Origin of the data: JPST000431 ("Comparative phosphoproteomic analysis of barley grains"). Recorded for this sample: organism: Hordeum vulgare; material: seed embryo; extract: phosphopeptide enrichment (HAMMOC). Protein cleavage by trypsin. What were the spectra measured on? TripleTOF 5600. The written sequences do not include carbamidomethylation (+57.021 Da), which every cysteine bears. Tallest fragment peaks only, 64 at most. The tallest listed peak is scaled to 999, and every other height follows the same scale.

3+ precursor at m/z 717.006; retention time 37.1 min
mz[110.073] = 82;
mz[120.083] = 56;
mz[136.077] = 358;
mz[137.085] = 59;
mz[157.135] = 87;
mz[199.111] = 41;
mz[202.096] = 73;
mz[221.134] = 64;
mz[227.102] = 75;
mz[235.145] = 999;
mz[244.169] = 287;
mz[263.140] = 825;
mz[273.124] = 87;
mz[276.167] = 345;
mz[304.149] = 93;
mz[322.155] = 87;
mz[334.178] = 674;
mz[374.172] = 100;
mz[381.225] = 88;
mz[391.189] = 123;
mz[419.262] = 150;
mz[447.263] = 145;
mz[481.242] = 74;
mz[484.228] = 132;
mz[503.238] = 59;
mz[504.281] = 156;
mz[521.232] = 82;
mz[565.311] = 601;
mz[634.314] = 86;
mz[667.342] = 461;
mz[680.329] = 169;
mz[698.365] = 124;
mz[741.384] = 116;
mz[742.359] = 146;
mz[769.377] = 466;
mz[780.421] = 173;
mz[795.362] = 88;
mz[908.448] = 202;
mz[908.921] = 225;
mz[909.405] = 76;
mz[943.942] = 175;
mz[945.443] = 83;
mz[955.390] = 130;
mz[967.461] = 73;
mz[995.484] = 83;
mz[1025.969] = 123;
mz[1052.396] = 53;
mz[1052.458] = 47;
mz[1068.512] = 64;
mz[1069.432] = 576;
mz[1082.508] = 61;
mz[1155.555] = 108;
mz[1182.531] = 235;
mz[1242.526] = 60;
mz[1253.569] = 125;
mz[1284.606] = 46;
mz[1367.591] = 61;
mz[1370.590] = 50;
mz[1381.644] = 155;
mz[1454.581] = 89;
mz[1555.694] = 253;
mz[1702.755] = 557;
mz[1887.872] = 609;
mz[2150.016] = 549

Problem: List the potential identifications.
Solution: VYAIFTSNAINCDDPSHPK
Probability: 99%
Not ruled out: none

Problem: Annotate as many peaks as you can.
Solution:
110.073 Imm-H
120.083 Imm-F
136.077 Imm-Y
235.145 a2
244.169 y2
263.140 b2
322.155 int(PSH)
334.178 b3
381.225 y3
447.263 b4
565.311 y5
680.329 y6
795.362 y7
943.942 y17(2+)
955.390 y8
1052.396 y9-NH3
1069.432 y9
1182.531 y10
1253.569 y11
1367.591 y12
1555.694 y14
1702.755 y15

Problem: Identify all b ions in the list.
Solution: b2, b3 and b4.

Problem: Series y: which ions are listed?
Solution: y2, y3, y5, y6, y7, y8, y9, y10, y11, y12, y14, y15 and y17.